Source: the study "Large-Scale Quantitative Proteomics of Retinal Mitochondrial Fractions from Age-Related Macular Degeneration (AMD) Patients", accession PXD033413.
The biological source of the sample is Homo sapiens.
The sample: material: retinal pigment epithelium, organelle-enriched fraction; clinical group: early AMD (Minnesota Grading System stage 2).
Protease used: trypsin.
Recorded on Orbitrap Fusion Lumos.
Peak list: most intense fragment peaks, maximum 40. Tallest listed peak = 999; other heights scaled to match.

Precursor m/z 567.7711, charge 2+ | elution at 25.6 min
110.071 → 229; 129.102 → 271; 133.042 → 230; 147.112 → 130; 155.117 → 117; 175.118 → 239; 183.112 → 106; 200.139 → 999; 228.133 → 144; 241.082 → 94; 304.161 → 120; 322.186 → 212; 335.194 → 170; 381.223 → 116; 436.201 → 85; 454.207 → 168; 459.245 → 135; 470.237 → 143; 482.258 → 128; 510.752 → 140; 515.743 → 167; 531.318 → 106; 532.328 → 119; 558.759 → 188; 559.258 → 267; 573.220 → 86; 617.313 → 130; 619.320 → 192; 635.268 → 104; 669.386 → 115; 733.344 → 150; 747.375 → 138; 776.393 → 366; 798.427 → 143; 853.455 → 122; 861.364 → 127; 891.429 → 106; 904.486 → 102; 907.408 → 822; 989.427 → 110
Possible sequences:
1. NIC(cam)QHFSTK - almost certain
PTMs: carbamidomethylation on C3
Elemental formula: C48H75N15O15S
Calculated mass: 1133.5288 Da
Matched intensity: 58%
Bond coverage: 7 of 8
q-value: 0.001
Source protein: Maestro heat-like repeat-containing protein family member 1 (MROH1, Q8NDA8)
Position in protein: 767-775
Taxon: Homo sapiens
Neutral mass: 1133.528 Da
Fragment ions: 110.071 is immonium H, 129.102 is y1-H2O+, 133.042 is immonium C(cam), 147.112 is y1+, 200.139 is a2+, 228.133 is b2+, 335.194 is y3+, 454.207 is y7++, 482.258 is y4+, 510.752 is y8++, 558.759 is p-H2O++, 559.258 is p-NH3++, 573.220 is int. C(cam)QHF, 619.320 is y5+, 635.268 is b5-H2O+, 747.375 is y6+, 907.408 is y7+